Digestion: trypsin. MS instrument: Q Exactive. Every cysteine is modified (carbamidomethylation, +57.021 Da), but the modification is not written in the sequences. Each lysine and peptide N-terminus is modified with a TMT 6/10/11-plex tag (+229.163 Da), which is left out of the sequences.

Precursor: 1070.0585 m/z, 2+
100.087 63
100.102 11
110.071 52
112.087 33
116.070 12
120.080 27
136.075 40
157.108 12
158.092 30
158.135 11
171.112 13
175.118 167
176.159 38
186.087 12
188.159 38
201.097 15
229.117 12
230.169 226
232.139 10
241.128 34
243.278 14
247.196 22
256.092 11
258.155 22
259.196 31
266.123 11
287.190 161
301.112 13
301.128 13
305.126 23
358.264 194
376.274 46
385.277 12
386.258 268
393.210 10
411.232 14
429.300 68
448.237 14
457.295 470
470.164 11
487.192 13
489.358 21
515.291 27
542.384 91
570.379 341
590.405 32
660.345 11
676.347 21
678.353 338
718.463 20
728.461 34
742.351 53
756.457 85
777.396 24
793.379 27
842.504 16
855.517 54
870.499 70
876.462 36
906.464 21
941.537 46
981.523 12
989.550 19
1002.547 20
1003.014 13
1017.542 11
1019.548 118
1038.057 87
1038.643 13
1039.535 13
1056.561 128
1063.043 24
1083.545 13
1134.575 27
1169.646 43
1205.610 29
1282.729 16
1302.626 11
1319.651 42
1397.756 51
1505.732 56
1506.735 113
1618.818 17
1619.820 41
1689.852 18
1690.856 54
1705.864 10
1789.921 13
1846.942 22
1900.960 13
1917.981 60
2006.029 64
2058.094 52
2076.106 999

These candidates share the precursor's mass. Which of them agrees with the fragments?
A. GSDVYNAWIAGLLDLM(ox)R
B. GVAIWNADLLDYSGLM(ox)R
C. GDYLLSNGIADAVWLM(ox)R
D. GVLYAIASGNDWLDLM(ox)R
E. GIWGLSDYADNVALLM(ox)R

GVAIWNADLLDYSGLM(ox)R, option B. Looking at matched b and y ions, we get 2 for A, 14 for B, 4 for C, 3 for D and 4 for E.

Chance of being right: 0.99
Peak identities: immonium R-NH3 = 112.087, immonium Y = 136.075, y1-H2O = 157.108, y1-NH3 = 158.092, y1 = 175.118, cleaved tag = 230.169, y2-CH4SO = 258.155, a1 = 259.196, b1 = 287.190, int. NAD = 301.112, y2-NH3 = 305.126, a2 = 358.264, b2 = 386.258, a3 = 429.300, b3 = 457.295, int. WNAD = 487.192, y5-CH4SO = 515.291, a4 = 542.384, b4 = 570.379, y6-CH4SO = 678.353, a5 = 728.461, y6 = 742.351, b5 = 756.457, y7-CH4SO = 793.379, a6 = 842.504, b6 = 870.499, y8-CH4SO = 906.464, b7 = 941.537, y9-CH4SO = 1019.548, p-CH4SO(2+) = 1038.057, b8-NH3 = 1039.535, b8 = 1056.561, y9 = 1083.545, y10-CH4SO = 1134.575, b9 = 1169.646, y11-CH4SO = 1205.610, b10 = 1282.729, y12-CH4SO = 1319.651, b11 = 1397.756, y13-CH4SO = 1505.732, y14-CH4SO = 1618.818, y15-CH4SO = 1689.852